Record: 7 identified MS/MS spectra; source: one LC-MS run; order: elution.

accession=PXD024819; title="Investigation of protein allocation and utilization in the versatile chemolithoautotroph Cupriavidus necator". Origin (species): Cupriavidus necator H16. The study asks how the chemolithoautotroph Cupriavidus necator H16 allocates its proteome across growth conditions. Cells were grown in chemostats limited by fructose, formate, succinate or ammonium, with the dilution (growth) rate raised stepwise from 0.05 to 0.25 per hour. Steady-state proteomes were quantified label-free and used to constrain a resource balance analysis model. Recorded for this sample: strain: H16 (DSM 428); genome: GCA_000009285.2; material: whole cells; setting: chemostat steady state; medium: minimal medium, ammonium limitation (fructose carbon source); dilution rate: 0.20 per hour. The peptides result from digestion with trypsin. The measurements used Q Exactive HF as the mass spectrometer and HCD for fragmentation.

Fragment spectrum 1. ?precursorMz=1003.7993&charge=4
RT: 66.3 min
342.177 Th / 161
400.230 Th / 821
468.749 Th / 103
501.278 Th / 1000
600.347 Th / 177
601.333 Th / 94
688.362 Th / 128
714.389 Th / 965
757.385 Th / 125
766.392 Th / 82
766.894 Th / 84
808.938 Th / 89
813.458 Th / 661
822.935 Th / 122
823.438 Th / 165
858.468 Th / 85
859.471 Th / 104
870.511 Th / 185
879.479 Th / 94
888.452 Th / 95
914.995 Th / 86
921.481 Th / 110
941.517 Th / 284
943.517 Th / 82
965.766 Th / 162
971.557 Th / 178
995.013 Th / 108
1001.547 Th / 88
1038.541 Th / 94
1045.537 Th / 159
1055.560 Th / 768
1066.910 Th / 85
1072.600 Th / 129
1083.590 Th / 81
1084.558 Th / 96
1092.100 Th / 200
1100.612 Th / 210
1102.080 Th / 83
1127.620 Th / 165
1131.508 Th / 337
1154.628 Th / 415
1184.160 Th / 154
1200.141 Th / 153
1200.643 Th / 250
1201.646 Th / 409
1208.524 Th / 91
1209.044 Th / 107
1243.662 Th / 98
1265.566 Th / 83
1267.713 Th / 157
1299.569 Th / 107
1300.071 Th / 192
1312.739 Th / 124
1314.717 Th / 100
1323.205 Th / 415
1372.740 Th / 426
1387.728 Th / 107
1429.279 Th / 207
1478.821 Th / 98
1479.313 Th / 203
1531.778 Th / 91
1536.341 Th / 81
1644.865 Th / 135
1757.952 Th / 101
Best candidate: LGVKPEFVTTEWSGIIAGLQAGKFDVIVNQVNVTPQR selected as M+1
Match confidence: almost certain
Matched intensity: 75%
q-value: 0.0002
Source protein: ABC-type transporter, periplasmic component: PAAT family (H16_A0772, Q0KDK2)
Peak assignments: 342.18: internal VNQ; 400.23: y3+; 501.28: y4+; 600.35: y5+; 601.33: b11++; 714.39: y6+; 757.39: b14-H2O++; 766.39: b14++; 766.89: b14++ isotope; 813.46: y7+; 822.94: b15++; 823.44: b15++ isotope; 870.51: b8+; 879.48: b16++; 915.00: b17++; 941.52: y8+; 971.56: b9+; 1038.54: y9-NH3+; 1055.56: y9+; 1066.91: b30+++; 1072.60: b10+; 1083.59: y20-NH3++; 1092.10: y20++; 1127.62: y21++; 1154.63: y10+; 1184.16: y22++; 1201.65: b11+; 1267.71: y11+; 1312.74: y25++; 1323.21: b25++; 1372.74: b26++; 1387.73: b12+; 1429.28: b27++; 1478.82: b28++; 1479.31: b28++ isotope; 1531.78: b14+; 1644.87: b15+; 1757.95: b16+

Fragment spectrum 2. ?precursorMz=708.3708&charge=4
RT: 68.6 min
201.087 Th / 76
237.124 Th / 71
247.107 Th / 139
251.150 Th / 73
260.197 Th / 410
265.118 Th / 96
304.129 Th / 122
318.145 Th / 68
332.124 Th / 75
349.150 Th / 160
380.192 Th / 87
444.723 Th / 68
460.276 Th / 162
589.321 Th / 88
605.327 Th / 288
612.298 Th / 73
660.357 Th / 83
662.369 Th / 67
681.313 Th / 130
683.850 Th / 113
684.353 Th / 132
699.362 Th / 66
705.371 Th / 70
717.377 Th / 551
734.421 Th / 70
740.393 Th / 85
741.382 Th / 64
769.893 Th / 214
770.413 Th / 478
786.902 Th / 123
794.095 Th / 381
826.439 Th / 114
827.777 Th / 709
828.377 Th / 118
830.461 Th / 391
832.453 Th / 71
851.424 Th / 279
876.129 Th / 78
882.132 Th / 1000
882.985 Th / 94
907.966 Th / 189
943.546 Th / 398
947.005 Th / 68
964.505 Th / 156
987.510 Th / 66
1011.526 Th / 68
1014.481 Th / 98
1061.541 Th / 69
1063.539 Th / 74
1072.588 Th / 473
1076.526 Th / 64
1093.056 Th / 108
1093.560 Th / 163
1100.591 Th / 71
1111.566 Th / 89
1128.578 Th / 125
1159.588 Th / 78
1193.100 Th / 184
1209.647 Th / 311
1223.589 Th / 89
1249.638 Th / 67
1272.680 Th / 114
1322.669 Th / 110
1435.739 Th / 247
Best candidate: GQYTAPLRDMQFVLHELLGAEAELK selected as M+1
Match confidence: almost certain
Matched intensity: 60%
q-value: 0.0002
Source protein: 3-methylmercaptopropionyl-CoA dehydrogenase (acaD, Q0KEG1)
Peak assignments: 201.09: internal AE; 237.12: internal YT-CO; 247.11: internal YT-H2O; 251.15: internal LH; 260.20: y2+; 265.12: internal YT; 332.12: b3-NH3+; 349.15: b3+; 380.19: internal LHE; 460.28: y4+; 589.32: y5+; 605.33: y11++; 660.36: y6+; 699.36: y7-H2O+; 717.38: y7+; 770.41: y20+++; 794.10: y21+++; 827.78: y22+++; 830.46: y8+; 882.13: y23+++; 943.55: y9+; 1072.59: y10+; 1209.65: y11+

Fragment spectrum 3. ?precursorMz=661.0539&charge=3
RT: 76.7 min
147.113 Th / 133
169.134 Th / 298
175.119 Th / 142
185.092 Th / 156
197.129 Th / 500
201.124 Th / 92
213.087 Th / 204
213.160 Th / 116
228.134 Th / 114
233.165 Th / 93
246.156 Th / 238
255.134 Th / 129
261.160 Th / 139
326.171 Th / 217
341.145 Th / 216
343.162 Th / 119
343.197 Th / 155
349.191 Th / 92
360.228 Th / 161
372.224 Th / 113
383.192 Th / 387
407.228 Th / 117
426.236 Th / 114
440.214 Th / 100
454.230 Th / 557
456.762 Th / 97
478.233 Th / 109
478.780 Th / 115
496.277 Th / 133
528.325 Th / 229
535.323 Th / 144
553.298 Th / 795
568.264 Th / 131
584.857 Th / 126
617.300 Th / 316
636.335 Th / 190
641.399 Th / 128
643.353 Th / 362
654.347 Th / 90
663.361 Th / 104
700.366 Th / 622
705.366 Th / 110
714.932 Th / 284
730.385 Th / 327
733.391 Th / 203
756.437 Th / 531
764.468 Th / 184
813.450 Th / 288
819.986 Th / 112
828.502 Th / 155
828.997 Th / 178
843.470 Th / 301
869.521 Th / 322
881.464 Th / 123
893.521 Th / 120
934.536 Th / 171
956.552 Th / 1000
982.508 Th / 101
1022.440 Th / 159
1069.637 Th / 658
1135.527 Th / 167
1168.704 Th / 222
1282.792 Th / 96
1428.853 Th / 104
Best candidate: [+26.0157]-LGEQVFLVLSLLDRPQK
Match confidence: highly likely
Matched intensity: 64%
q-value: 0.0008
Source protein: Pilus assembly protein (pilZ, Q0KBB8)
Peak assignments: 147.11: y1+; 169.13: a2+; 197.13: b2+; 201.12: internal LS; 213.16: internal LV; 228.13: internal QV; 233.17: internal FL-CO; 261.16: internal FL; 326.17: b3+; 360.23: internal VFL; 372.22: y3+; 426.24: a4+; 454.23: b4+; 478.78: y8++; 528.33: y4+; 535.32: y9++; 553.30: b5+; 584.86: y10++; 641.40: y11++; 643.35: y5+; 700.37: b6+; 714.93: y12++; 756.44: y6+; 764.47: y13++; 813.45: b7+; 819.99: y14-NH3++; 828.50: y14++; 829.00: y14++ isotope; 869.52: y7+; 956.55: y8+; 1069.64: y9+; 1168.70: y10+; 1428.85: y12+

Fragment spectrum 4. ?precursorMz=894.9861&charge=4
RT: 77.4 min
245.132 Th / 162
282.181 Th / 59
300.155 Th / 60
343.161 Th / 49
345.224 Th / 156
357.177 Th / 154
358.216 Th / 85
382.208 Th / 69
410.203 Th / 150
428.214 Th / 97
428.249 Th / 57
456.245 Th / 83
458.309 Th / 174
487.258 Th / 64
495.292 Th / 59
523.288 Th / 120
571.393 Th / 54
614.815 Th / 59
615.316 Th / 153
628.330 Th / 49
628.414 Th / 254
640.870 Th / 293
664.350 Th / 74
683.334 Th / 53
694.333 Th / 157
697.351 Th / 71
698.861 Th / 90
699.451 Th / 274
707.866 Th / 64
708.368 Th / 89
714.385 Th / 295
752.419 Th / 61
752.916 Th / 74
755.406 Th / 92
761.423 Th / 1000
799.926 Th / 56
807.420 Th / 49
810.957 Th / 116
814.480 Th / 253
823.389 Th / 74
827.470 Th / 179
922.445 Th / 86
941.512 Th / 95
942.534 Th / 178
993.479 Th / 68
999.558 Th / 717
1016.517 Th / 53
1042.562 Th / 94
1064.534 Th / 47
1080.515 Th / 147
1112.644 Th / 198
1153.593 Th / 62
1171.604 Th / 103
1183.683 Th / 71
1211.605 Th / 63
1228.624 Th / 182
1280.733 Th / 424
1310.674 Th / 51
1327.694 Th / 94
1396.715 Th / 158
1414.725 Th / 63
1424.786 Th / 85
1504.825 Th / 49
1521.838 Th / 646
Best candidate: MLIEQVLNTEGVSLAGALDVPGSPALGQDAGLLLGR selected as M+2
Match confidence: almost certain
Matched intensity: 81%
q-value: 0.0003
Source protein: 4-hydroxy-tetrahydrodipicolinate reductase (dapB, Q0K705)
Peak assignments: 245.13: b2+; 282.18: internal PAL; 300.16: internal ALD; 345.22: y3+; 357.18: internal EQV; 358.22: b3+; 410.20: internal PGSPA; 428.25: internal VLNT; 458.31: y4+; 487.26: b4+; 523.29: internal PGSPAL; 571.39: y5+; 615.32: b5+; 628.41: y6+; 640.87: y13++; 699.45: y7+; 714.39: b6+; 752.42: y16-H2O++; 752.92: y16-NH3++; 761.42: y16++; 810.96: y17++; 814.48: y8+; 827.47: b7+; 941.51: b8+; 942.53: y9+; 999.56: y10+; 1042.56: b9+; 1112.64: y11+; 1153.59: b10-H2O+; 1171.60: b10+; 1183.68: y12+; 1211.61: b11-NH3+; 1228.62: b11+; 1280.73: y13+; 1310.67: b12-NH3+; 1327.69: b12+; 1396.72: b13-H2O+; 1414.73: b13+; 1424.79: y15+; 1504.83: y16-NH3+; 1521.84: y16+

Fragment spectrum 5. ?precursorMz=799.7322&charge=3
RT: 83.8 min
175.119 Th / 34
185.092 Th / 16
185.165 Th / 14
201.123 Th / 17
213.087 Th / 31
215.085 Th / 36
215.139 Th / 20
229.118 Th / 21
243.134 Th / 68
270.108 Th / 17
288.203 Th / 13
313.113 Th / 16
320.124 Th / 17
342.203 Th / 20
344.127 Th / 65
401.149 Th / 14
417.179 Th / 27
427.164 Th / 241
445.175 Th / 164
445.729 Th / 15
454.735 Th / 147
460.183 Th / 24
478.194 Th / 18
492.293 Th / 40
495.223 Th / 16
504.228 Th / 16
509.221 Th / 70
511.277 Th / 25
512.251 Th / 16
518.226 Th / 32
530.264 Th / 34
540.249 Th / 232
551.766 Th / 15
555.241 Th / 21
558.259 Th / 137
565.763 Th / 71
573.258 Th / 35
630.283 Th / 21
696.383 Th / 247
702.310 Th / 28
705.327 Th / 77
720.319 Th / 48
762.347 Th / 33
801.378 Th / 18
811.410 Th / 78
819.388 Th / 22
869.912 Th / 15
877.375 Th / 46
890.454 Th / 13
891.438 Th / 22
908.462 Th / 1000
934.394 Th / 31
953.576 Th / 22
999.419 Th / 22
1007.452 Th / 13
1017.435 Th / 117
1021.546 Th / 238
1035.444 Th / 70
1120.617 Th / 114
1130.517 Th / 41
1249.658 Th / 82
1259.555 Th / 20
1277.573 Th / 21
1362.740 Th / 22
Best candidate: [+26.0157]-MGETIFGDGTLEVLPDGFGFLR
Match confidence: highly likely
Matched intensity: 87%
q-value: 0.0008
Source protein: Transcription termination factor Rho (rho, A0AAE5ZEC5)
Peak assignments: 175.12: y1+; 185.09: internal PD-CO; 201.12: internal EV-CO; 213.09: internal PD; 215.09: b2+; 215.14: internal TI; 229.12: internal EV; 243.13: internal LE; 270.11: internal PDG; 288.20: y2+; 320.12: internal FGD; 342.20: internal LEV; 344.13: b3+; 417.18: a4+; 427.16: b4-H2O+; 445.18: b4+; 445.73: y8-H2O++; 454.74: y8++; 492.29: y4+; 511.28: y9++; 530.26: a5+; 540.25: b5-H2O+; 558.26: b5+; 696.38: y6+; 705.33: b6+; 762.35: b7+; 811.41: y7+; 877.38: b8+; 890.45: y8-H2O+; 891.44: y8-NH3+; 908.46: y8+; 934.39: b9+; 1007.45: a10+; 1017.44: b10-H2O+; 1021.55: y9+; 1035.44: b10+; 1120.62: y10+; 1130.52: b11-H2O+; 1249.66: y11+; 1259.56: b12-H2O+; 1277.57: b12+; 1362.74: y12+

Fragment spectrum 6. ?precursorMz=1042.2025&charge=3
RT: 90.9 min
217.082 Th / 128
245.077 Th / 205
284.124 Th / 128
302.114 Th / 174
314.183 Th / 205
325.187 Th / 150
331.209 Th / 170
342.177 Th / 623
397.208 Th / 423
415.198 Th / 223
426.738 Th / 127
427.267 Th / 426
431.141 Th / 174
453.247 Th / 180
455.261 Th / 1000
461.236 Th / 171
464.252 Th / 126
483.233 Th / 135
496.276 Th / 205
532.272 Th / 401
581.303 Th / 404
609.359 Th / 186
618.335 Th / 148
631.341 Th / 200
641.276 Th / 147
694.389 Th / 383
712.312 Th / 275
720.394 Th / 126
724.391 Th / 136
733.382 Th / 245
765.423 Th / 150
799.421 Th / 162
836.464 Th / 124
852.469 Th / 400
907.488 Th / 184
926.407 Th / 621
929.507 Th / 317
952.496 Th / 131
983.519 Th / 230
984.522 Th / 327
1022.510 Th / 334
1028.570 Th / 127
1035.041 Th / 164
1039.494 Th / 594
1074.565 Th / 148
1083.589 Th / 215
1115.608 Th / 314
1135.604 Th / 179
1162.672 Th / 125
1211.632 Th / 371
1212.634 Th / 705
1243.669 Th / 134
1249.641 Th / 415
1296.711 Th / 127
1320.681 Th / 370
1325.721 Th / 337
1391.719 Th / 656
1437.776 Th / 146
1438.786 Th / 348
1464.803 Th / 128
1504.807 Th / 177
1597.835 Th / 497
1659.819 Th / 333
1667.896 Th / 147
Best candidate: DEADPLADVIPAGVQQIAANLDYLVAENAK selected as M+1
Match confidence: almost certain
Matched intensity: 41%
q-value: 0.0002
Source protein: Predicted methyltransferase (H16_A2574, Q0K8L4)
Peak assignments: 217.08: a2+; 245.08: b2+; 284.12: internal ADP; 314.18: y3-H2O+; 325.19: internal PAGV; 397.21: internal ADPL; 431.14: b4+; 453.25: internal PAGVQ; 461.24: y4+; 496.28: internal PLADV; 532.27: y5+; 581.30: internal PAGVQQ; 609.36: internal PLADVI; 631.34: y6+; 641.28: b6+; 712.31: b7+; 907.49: y8+; 926.41: b9+; 1022.51: y9+; 1039.49: b10+; 1135.60: y10+; 1249.64: y11+; 1320.68: y12+; 1391.72: y13+; 1504.81: y14+

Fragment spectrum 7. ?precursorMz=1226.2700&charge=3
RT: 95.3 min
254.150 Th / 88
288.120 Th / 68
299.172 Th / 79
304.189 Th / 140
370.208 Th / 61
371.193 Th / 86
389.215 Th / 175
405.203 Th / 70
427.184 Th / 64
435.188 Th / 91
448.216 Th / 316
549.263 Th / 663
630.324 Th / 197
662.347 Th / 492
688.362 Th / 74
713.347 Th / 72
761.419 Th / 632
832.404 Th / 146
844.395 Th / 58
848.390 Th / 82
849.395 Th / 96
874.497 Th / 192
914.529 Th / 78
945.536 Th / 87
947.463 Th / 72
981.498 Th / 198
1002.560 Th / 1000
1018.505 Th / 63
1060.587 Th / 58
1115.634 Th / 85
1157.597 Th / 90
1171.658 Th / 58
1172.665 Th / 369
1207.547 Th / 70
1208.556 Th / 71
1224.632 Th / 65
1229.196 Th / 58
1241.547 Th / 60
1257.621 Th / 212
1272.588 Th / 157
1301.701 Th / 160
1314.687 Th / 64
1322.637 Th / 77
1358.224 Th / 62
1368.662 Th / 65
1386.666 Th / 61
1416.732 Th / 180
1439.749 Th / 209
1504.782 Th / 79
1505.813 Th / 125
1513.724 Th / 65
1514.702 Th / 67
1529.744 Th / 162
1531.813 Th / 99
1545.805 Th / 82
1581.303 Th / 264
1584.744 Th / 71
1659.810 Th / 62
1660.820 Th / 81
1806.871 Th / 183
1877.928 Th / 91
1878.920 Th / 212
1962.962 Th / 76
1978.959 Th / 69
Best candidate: ALNALN[+0.9840]DALMDELGAALTAFDQDEGIGAIVITGSER selected as M+1
Match confidence: highly likely
Matched intensity: 59%
Source protein: enoyl-CoA hydratase (H16_A3307, Q0K6J5)
Peak assignments: 299.17: b3+; 370.21: b4+; 371.19: internal ELGA; 435.19: internal TAFD; 448.22: y4+; 549.26: y5+; 662.35: y6+; 713.35: b7+; 761.42: y7+; 874.50: y8+; 945.54: y9+; 1002.56: y10+; 1115.63: y11+; 1172.67: y12+; 1272.59: b12+; 1301.70: y13+; 1416.73: y14+; 1513.72: b15+; 1584.74: b16+; 1659.81: y16+; 1660.82: y16+ isotope; 1806.87: y17+; 1877.93: y18+; 1878.92: y18+ isotope; 1978.96: y19+